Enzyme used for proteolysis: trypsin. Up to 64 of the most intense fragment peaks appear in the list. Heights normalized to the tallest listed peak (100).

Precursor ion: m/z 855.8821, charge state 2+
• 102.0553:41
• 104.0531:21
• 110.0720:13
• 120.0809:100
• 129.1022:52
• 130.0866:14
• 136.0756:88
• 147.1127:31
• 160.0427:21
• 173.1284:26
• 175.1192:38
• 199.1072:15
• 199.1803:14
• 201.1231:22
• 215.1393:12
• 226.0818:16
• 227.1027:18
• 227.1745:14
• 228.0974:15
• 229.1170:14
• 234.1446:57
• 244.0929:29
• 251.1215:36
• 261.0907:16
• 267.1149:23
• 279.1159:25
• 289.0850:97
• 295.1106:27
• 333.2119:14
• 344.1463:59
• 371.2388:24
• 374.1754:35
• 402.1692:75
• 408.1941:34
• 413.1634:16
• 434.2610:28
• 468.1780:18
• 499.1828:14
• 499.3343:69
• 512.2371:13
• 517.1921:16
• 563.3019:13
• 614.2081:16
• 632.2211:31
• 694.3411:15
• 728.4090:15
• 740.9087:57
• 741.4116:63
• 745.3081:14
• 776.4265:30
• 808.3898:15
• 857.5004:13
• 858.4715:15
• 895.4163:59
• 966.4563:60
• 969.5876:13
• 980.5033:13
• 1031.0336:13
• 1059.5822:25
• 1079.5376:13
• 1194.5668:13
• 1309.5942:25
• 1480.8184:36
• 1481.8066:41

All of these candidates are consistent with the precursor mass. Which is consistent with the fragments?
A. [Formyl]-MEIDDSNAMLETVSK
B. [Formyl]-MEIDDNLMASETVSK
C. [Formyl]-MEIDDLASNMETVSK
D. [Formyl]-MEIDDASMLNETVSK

C. Matches (b and y ions) = 13 for A, 13 for B, 18 for C and 13 for D.

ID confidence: 85%
Ion assignments:
289.09: b2
402.17: b3
966.46: y9
344.15: internal IDD
895.42: y8
234.14: y2
129.10: y1-H2O
102.06: imm(E)
374.18: a3
632.22: b5
147.11: y1
434.26: y4
1309.59: y12
104.05: imm(M)
160.04: b1
261.09: a2
614.21: b5-H2O
517.19: b4
808.39: y7
694.34: y6
333.21: y3
130.09: y1-NH3
745.31: b6
499.18: b4-H2O
1079.54: y10
1194.57: y11
563.30: y5